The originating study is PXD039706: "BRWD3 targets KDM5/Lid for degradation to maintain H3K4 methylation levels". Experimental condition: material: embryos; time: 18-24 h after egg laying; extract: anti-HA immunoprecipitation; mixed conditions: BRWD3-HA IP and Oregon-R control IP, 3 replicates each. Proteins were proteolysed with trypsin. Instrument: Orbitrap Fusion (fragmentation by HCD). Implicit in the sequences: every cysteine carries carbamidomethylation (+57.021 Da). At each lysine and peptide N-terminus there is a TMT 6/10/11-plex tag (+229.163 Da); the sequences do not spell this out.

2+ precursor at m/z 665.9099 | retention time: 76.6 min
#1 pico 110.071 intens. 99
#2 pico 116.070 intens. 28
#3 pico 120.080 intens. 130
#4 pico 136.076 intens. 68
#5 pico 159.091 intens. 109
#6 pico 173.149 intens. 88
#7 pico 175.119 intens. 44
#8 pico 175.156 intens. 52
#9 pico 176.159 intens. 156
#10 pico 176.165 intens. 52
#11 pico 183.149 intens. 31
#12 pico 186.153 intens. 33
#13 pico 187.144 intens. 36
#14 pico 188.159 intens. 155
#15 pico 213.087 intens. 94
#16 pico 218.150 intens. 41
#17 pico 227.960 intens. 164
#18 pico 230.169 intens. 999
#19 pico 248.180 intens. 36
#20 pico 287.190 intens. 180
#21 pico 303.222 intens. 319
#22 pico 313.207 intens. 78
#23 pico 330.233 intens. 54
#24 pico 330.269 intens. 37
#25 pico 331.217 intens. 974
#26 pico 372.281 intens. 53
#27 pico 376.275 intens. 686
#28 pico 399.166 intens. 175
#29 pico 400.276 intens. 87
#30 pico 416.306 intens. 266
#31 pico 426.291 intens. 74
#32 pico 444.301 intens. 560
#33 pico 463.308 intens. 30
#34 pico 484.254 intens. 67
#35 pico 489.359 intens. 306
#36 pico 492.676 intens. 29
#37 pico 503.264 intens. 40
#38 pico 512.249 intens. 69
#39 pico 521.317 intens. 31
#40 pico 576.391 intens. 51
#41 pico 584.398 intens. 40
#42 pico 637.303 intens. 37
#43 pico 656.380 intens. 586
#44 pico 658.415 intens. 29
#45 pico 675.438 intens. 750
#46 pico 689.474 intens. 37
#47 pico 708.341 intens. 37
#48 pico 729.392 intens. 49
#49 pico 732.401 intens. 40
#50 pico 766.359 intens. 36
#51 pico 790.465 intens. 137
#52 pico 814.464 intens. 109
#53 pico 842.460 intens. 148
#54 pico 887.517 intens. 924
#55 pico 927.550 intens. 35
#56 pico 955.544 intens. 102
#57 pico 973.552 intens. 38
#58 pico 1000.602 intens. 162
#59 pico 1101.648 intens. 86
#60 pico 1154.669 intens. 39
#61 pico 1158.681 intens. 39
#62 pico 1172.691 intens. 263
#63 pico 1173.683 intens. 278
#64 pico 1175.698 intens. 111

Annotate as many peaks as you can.
376.275 is y1 +K | 489.359 is y2 +L | 675.438 is y3 +W | 790.465 is y4 +D | 887.517 is y5 +P | 1000.602 is y6 +L | 331.217 is b1 +T | 444.301 is b2 +L | 656.380 is b4 +PD | 842.460 is b5 +W | 955.544 is b6 +L | 658.415 is y3-NH3 | 426.291 is b2-H2O | 303.222 is a1 | 416.306 is a2 | 814.464 is a5 | 927.550 is a6 | 213.087 is int PD | 399.166 is int PDW | 512.249 is int LPDW | 159.091 is W immonium | 230.169 is whole tag

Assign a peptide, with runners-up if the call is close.
TLPDWLK (99%)

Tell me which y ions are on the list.
y1, y2, y3, y4, y5 and y6.

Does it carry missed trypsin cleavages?
Count: 0.

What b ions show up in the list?
b1, b2, b4, b5 and b6.